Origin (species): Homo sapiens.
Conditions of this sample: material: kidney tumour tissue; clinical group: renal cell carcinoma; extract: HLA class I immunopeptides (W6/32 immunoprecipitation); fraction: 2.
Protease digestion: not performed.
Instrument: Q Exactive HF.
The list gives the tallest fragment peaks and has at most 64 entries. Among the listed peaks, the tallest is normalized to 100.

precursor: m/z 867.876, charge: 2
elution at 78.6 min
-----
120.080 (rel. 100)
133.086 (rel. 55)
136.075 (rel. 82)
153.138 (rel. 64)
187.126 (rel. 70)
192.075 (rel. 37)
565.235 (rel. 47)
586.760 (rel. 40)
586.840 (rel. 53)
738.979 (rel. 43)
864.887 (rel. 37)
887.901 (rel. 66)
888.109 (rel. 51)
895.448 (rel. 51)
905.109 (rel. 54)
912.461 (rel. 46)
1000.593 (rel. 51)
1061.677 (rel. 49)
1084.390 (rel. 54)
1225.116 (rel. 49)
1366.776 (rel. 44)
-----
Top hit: no peptide assigned
Measured neutral mass: 1733.737 Da